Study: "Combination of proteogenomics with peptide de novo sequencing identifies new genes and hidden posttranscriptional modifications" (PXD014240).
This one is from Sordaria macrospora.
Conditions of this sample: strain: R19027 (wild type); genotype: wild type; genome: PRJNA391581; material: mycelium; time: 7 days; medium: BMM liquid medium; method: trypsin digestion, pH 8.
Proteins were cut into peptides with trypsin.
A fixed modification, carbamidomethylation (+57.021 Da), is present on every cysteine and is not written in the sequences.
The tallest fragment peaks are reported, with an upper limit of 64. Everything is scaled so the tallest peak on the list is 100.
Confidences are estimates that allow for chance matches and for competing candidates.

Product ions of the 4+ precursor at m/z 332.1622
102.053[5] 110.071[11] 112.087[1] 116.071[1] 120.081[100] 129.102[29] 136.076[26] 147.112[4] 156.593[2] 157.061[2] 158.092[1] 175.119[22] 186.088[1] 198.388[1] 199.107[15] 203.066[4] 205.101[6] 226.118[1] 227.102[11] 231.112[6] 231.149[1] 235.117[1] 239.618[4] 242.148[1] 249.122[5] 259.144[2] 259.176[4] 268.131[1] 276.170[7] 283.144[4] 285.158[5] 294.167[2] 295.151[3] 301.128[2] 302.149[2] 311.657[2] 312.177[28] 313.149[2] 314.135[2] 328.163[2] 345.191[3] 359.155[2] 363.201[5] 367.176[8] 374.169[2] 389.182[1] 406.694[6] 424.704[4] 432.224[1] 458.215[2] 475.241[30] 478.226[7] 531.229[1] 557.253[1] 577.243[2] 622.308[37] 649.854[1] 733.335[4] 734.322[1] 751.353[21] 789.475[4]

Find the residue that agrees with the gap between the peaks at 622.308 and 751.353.
Gap of 129.045 observed, consistent with residue mass 129.043 for glutamate (E).

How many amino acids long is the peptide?
A total of 10 residues.

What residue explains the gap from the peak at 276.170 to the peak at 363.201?
Delta = 87.031; match: serine (S) (residue mass 87.032).

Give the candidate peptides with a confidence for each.
FKSDPEFYHR - 98%

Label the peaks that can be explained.
120.08	immonium F
622.31	y(4)
475.24	y(3)
312.18	y(2)
136.08	immonium Y
175.12	y(1)
751.35	y(5)
199.11	internal PE-28
227.10	internal PE
110.07	immonium H
367.18	y(5)-18(2+)
276.17	b(2)
478.23	b(4)
363.20	b(3)
424.70	y(6)(2+)
733.34	y(5)-18
203.07	internal SD
239.62	b(4)(2+)
345.19	b(3)-18
295.15	y(2)-17
374.17	internal PEF
156.59	y(2)(2+)
577.24	internal EFYH
458.22	y(3)-17
294.17	y(2)-18
301.13	internal YH
311.66	y(4)(2+)
259.14	b(2)-17
112.09	immonium R-17
734.32	y(5)-17
158.09	y(1)-17

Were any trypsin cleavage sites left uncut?
1 in total, after K2.

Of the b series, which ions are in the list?
b2, b3 and b4.

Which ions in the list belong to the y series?
y1, y2, y3, y4, y5 and y6.

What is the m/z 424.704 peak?
The identity of the m/z 424.704 peak is y(6)(2+): the last 6 residues (PEFYHR), charge 2+.